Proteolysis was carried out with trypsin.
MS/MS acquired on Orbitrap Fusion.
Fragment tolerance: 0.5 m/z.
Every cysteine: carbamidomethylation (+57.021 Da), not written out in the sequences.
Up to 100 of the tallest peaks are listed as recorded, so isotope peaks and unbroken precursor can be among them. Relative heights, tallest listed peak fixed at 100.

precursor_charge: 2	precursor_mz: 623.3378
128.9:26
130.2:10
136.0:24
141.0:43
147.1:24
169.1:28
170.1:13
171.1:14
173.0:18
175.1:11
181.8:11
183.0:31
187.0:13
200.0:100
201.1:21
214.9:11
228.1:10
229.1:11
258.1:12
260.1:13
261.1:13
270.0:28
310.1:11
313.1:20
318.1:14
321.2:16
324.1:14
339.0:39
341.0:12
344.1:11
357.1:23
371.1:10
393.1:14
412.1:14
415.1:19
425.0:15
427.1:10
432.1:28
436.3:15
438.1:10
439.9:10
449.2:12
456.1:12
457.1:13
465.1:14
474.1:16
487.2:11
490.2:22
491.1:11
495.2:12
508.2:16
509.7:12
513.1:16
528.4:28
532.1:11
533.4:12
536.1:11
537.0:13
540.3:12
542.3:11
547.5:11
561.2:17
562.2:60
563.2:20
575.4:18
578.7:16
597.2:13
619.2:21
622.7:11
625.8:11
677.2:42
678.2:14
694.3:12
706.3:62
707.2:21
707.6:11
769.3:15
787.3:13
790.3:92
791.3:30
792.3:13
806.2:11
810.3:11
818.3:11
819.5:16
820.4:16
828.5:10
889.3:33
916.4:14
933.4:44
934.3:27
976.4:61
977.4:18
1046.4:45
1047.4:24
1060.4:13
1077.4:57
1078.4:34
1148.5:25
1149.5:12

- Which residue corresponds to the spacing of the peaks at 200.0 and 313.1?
  Subtraction gives 113.1, which matches the residue mass of leucine or isoleucine (L/I) (113.1).

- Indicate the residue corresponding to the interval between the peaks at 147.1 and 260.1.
  It works out to 113.0, which fits leucine or isoleucine (L/I) (residue mass 113.1).

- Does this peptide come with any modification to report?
  None to report.

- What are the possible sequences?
  1. AQINLSETEIK [confident]

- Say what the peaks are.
  m/z 147.1: y1
m/z 260.1: y2
m/z 490.2: y4
m/z 619.2: y5
m/z 310.1: y5^2+
m/z 706.3: y6
m/z 933.4: y8
m/z 1046.4: y9
m/z 200.0: b2
m/z 313.1: b3
m/z 427.1: b4
m/z 540.3: b5
m/z 371.1: y3-18
m/z 916.4: y8-17
m/z 183.0: b2-17
m/z 707.2: y6 iso1
m/z 934.3: y8 iso1
m/z 1047.4: y9 iso1

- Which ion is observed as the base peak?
  The peak at m/z 200.0 is b2: the first 2 residues (AQ), charge 1+.

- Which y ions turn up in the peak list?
  y1, y2, y4, y5, y6, y8 and y9.

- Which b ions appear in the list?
  b2, b3, b4 and b5.

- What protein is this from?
  Succinylglutamate desuccinylase/aspartoacylase (Tery_3439, Q10YZ2), residues 122 to 132.